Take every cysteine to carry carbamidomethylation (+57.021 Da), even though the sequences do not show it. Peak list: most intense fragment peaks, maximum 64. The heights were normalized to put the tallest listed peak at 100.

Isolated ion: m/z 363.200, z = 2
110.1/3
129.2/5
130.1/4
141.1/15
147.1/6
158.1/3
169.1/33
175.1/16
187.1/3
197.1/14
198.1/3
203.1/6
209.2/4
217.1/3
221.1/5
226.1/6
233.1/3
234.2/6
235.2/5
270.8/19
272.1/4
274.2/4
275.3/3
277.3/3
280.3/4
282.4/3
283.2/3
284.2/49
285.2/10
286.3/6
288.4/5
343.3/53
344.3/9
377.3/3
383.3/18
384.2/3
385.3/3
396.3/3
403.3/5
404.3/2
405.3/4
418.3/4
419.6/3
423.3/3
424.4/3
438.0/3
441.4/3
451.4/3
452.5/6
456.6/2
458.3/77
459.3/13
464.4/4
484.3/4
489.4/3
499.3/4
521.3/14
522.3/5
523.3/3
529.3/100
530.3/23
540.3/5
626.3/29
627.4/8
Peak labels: 175.1 y1 +R, 343.3 y3 +PA, 458.3 y4 +D, 529.3 y5 +A, 626.3 y6 +P, 197.1 b2 +VP, 383.3 b4 +AD, 158.1 y1-NH3, 169.1 a2, 384.2 b4 13C, 459.3 y4 13C, 530.3 y5 13C, 627.4 y6 13C
Hits: {"VPADPAR": "98%"}
Explained intensity: 58%; Source protein: Uncharacterized protein (Bd2726, Q6MJP4); Precursor neutral mass: 724.385 Da; Order taken from the database: P5-A6

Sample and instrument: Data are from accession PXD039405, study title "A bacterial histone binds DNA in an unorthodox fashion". Experimental condition: organism: Bdellovibrio bacteriovorus; material: cells; extract: sucrose gradient top fraction (soluble cytosolic proteins); method: LTQ Orbitrap Velos, CID, 120 min stepped gradient. Protein digestion was performed with trypsin. Fragmented by CID. Fragment tolerance: 0.5 m/z.